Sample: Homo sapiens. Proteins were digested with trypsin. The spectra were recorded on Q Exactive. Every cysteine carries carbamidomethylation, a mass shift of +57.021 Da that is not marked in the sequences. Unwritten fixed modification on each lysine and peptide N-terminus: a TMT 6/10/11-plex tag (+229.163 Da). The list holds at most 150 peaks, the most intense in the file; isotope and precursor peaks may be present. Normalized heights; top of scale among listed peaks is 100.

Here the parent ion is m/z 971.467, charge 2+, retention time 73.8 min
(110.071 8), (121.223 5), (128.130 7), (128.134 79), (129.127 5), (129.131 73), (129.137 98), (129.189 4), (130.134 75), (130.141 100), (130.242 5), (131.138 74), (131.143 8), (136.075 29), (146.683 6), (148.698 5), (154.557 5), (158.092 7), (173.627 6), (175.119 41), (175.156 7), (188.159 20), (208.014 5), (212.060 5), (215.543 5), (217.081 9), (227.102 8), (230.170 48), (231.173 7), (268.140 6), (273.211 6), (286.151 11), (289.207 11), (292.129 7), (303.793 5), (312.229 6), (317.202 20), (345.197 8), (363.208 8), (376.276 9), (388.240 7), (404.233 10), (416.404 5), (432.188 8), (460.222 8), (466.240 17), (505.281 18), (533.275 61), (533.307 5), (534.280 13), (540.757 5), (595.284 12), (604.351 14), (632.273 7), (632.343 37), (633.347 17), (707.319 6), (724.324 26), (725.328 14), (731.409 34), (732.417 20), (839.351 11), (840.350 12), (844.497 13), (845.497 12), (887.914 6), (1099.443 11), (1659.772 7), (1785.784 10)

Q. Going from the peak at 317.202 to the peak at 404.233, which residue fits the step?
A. With a residue mass of 87.032, serine (S) matches the gap of 87.031.

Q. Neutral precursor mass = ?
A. Take the m/z, subtract 1.00728, multiply what remains by 2, and you get 1940.919 Da.

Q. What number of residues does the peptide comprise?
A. 15 residues.

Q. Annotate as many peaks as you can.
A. reporter = 130.14 | reporter = 129.14 | reporter = 128.13 | reporter = 130.13 | reporter = 131.14 | reporter = 129.13 | b3 = 533.28 | cleaved tag = 230.17 | y1 = 175.12 | b4 = 632.34 | b5 = 731.41 | Y immonium = 136.08 | y5 = 724.32 | b5 isotope = 732.42 | b1 = 317.20 | a3 = 505.28 | y3 = 466.24 | b4 isotope = 633.35 | y5 isotope = 725.33 | a4 = 604.35 | b3 isotope = 534.28 | b6 = 844.50 | b6 isotope = 845.50 | y4 = 595.28 | y2-NH3 = 286.15 | y6 = 839.35 | a1 = 289.21 | b2 = 404.23 | internal-SE = 217.08 | reporter = 131.14 | cleaved tag isotope = 231.17 | y1-NH3 = 158.09 | internal-YQ = 292.13 | reporter = 128.13 | internal-VVL = 312.23 | reporter = 129.13

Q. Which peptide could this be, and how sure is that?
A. SSEVVLSGDDEEYQR (almost certain, 99%)

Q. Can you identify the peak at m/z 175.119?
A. Ion y1 is the peak at m/z 175.119: the last residue (R), charge 1+.

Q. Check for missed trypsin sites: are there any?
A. Count: 0.

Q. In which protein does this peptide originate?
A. Neuroblast differentiation-associated protein AHNAK (AHNAK, Q09666), residues 109 to 123.

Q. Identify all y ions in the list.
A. y1, y3, y4, y5 and y6.